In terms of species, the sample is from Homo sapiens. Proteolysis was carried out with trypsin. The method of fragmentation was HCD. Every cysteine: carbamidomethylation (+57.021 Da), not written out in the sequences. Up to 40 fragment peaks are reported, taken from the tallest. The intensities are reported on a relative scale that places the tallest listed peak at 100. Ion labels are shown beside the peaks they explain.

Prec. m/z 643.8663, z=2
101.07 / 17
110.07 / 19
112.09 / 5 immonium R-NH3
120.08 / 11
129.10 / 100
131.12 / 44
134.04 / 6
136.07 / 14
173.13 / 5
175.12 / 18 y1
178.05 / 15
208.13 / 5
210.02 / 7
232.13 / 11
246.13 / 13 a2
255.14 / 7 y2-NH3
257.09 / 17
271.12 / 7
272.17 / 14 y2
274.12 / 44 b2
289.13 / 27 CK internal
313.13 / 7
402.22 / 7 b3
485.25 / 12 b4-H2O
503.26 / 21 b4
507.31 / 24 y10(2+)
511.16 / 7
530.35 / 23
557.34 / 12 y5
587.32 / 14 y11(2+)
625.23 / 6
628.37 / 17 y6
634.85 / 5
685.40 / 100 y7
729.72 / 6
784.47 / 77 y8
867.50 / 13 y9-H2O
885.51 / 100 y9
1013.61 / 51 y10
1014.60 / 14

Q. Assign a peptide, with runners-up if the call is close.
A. LCKTVGATALPR
Match confidence: 99%

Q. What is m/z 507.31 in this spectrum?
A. m/z 507.31 is assigned as y10(2+), that is, the last 10 residues (KTVGATALPR), charge 2+.

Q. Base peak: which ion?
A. m/z 885.51 represents y9, namely the last 9 residues (TVGATALPR), charge 1+.

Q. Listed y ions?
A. y1, y2, y5, y6, y7, y8, y9, y10 and y11.

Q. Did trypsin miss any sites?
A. missed=1; after K3.